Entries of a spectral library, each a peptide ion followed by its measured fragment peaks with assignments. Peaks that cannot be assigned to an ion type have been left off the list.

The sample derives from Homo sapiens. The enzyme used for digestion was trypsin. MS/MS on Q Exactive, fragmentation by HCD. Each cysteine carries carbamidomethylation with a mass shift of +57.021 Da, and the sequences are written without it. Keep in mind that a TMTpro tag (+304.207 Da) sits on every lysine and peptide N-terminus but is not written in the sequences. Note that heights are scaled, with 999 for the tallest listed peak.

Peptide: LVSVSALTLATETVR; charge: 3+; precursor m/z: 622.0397
* 157.13 = 77 = int AL-CO
* 158.09 = 85 = y1-NH3
* 159.08 = 76 = int SA
* 173.09 = 58 = int AT
* 173.13 = 84 = int TV-CO
* 175.12 = 436 = y1
* 185.13 = 63 = int AL
* 187.14 = 288 = int LT-CO
* 197.13 = 159 = int LT-H2O
* 201.12 = 83 = int TV
* 213.09 = 53 = int TE-H2O
* 215.14 = 182 = int LT
* 231.10 = 104 = int TE
* 257.16 = 113 = y2-NH3
* 268.17 = 126 = int VSV-H2O
* 274.19 = 86 = y2
* 286.18 = 81 = int VSV
* 305.21 = 105 = intact tag
* 314.13 = 68 = int TET-H2O
* 332.15 = 53 = int TET
* 358.21 = 87 = y3-NH3
* 375.23 = 241 = y3
* 390.30 = 152 = a1
* 418.30 = 696 = b1
* 489.37 = 49 = a2
* 504.28 = 167 = y4
* 517.37 = 847 = b2
* 586.39 = 488 = b3-H2O
* 604.40 = 974 = b3
* 605.33 = 480 = y5
* 658.35 = 101 = y6-H2O
* 675.47 = 77 = a4
* 676.36 = 999 = y6
* 685.46 = 153 = b4-H2O
* 703.47 = 330 = b4
* 772.49 = 547 = b5-H2O
* 789.45 = 426 = y7
* 790.50 = 330 = b5
* 843.53 = 286 = b6-H2O
* 861.54 = 359 = b6
* 872.48 = 76 = y8-H2O
* 890.49 = 560 = y8
* 1003.58 = 154 = y9
ID confidence: very strong